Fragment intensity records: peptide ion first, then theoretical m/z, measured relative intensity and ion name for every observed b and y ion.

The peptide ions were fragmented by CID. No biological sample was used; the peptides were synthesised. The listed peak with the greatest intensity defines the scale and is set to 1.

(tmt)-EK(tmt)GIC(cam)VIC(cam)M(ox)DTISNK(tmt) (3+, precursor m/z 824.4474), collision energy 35
345.721 0.047 <y4^2> / 359.213 0.047 <b1> /
376.276 0.302 <y1> / 443.792 0.047 <b4^2> /
490.319 0.140 <y2> / 523.807 0.209 <b5^2> /
573.341 0.256 <b6^2> / 577.351 0.465 <y3> /
607.291 0.047 <y8^2> / 629.883 0.442 <b7^2> /
690.435 0.140 <y4> / 709.899 0.279 <b8^2> /
716.471 0.070 <b2> / 783.416 0.093 <b9^2> /
791.482 1.000 <y5> / 840.930 0.209 <b10^2> /
886.576 0.070 <b4> / 891.454 0.209 <b11^2> /
906.509 0.163 <y6> / 947.996 0.256 <b12^2> /
991.512 0.116 <b13^2> / 1046.607 0.047 <b5> /
1048.533 0.116 <b14^2> / 1053.545 0.070 <y7> /
1057.065 0.023 <y14^2> / 1145.675 0.070 <b6> /
1213.575 0.093 <y8> / 1258.759 0.093 <b7> /
1326.660 0.023 <y9> / 1418.790 0.070 <b8>

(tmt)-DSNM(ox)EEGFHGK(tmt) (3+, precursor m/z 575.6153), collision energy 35
285.682 0.590 <y3^2> / 345.197 0.050 <b1> /
359.216 0.170 <y4^2> / 376.276 0.170 <y1> /
387.727 0.350 <y5^2> / 432.229 0.080 <b2> /
433.297 1.000 <y2> / 452.248 0.270 <y6^2> /
516.769 0.030 <y7^2> / 546.272 0.090 <b3> /
590.287 0.040 <y8^2> / 647.308 0.310 <y9^2> /
675.285 0.060 <b10^2> / 690.824 0.080 <y10^2> /
693.307 0.080 <b4> / 717.424 0.030 <y4> /
774.446 0.100 <y5> / 822.350 0.160 <b5> /
903.489 0.020 <y6> / 951.393 0.130 <b6> /
1008.414 0.110 <b7> / 1155.483 0.180 <b8>

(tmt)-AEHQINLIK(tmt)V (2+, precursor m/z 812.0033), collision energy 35
301.207 0.100 <b1> / 430.250 0.390 <b2> /
461.751 0.040 <b6^2> / 475.344 0.510 <y2> /
518.293 0.050 <b7^2> / 528.853 0.010 <y7^2> /
567.309 0.250 <b3> / 574.835 0.020 <b8^2> /
588.428 0.280 <y3> / 597.382 0.030 <y8^2> /
661.903 0.010 <y9^2> / 695.367 0.590 <b4> /
701.512 0.180 <y4> / 753.464 1.000 <b9^2> /
815.555 0.090 <y5> / 922.494 0.190 <b6> /
928.639 0.390 <y6> / 1035.578 0.270 <b7> /
1056.698 0.310 <y7> / 1148.662 0.410 <b8> /
1193.757 0.410 <y8> / 1322.799 0.100 <y9>

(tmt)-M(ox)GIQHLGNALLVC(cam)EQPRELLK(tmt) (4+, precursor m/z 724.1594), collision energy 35
376.276 0.081 <y1> / 406.718 0.270 <b5^2> /
463.260 0.297 <b6^2> / 489.360 0.054 <y2> /
491.771 0.135 <b7^2> / 492.824 0.108 <y6^2> /
547.311 0.054 <b3> / 548.792 0.216 <b8^2> /
556.853 0.135 <y7^2> / 576.341 0.054 <y12^3> /
584.311 0.297 <b9^2> / 600.020 0.027 <y13^3> /
621.374 0.081 <y8^2> / 640.853 0.406 <b10^2> /
657.042 0.054 <y15^3> / 675.370 0.270 <b4> /
694.736 0.081 <y16^3> / 697.395 0.541 <b11^2> /
701.390 0.406 <y9^2> / 740.423 0.054 <y17^3> /
746.929 0.027 <b12^2> / 750.924 0.487 <y10^2> /
764.731 0.054 <b18^3> / 807.466 0.622 <y11^2> /
812.429 0.162 <b5> / 826.944 0.054 <b13^2> /
839.811 0.054 <y20^3> / 864.008 0.459 <y12^2> /
891.466 0.108 <b14^2> / 899.527 0.135 <y13^2> /
955.495 0.081 <b15^2> / 956.548 0.270 <y14^2> /
985.059 1.000 <y15^2> / 1041.601 0.189 <y16^2>

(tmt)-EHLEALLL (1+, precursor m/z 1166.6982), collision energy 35
359.213 0.020 <b1> / 496.272 0.060 <b2> /
609.356 0.090 <b3> / 738.398 0.250 <b4> /
808.493 0.040 <y7> / 809.435 0.400 <b5> /
922.520 0.890 <b6> / 1035.604 1.000 <b7>